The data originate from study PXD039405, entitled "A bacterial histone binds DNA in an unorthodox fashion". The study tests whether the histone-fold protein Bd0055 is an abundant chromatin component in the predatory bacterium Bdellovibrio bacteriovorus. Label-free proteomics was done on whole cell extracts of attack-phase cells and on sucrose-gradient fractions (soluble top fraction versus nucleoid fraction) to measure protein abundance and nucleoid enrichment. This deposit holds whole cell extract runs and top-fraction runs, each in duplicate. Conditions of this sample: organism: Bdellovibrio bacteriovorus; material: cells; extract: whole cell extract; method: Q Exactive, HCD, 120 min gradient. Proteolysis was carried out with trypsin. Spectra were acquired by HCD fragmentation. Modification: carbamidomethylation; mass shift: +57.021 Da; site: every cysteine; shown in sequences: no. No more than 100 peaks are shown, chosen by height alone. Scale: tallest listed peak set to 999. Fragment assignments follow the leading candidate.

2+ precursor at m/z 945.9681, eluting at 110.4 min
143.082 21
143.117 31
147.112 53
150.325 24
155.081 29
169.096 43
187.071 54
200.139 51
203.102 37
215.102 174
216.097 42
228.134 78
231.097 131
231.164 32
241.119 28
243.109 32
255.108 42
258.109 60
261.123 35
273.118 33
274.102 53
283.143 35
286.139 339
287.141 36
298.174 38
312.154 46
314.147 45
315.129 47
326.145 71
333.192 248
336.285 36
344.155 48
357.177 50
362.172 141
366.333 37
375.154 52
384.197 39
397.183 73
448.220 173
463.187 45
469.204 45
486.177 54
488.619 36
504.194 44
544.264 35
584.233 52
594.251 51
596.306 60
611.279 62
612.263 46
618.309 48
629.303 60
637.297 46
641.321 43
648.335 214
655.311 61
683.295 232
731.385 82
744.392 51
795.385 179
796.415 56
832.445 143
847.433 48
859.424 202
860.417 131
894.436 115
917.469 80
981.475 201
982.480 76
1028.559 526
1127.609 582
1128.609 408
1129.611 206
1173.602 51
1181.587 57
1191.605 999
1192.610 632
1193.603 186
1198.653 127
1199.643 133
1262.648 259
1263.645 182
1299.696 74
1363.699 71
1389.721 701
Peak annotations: y1 +K = 147.112; y2 +W = 333.192; y3 +D = 448.220; y5 +TV = 648.335; y6 +M[+15.9949] = 795.385; y7 +V = 894.436; y8 +S = 981.475; y10 +PL = 1191.605; y10++ = 596.306; y11 +A = 1262.648; y12 +T = 1363.699; b2 +VD = 215.102; b3 +A = 286.139; b4 +A = 357.177; y8-CH4SO = 917.469; y10-CH4SO = 1127.609; y10-H2O = 1173.602; y11-CH4SO = 1198.653; y12-CH4SO = 1299.696; b7-H2O = 611.279; b7-NH3 = 612.263; b8-NH3 = 683.295; internal AA = 143.082; internal AP = 169.096; internal DA = 187.071; internal NT = 216.097; internal AGN = 243.109; internal GNT-H2O = 255.108; internal DAA = 258.109; internal GNT = 273.118; internal PLS = 298.174; internal AAGN = 314.147; internal DAAG = 315.129; internal AGNT = 344.155; internal M[+15.9949]TVD = 463.187; b3 M+1 = 287.141; y8 M+1 = 982.480; y10-CH4SO M+1 = 1128.609; y10-CH4SO M+2 = 1129.611; y10 M+1 = 1192.610; y11 M+1 = 1263.645
Peptide call: VDAAGNTAPLSVM[+15.9949]TVDWK
Assignment confidence: 0.99
Competing matches: none close
Modifications: oxidation on M13
Formula: C82H131N21O28S
Mass error: +1.2 ppm
Explained intensity: 62%
Bonds covered: 13 of 17
Organism: Bdellovibrio bacteriovorus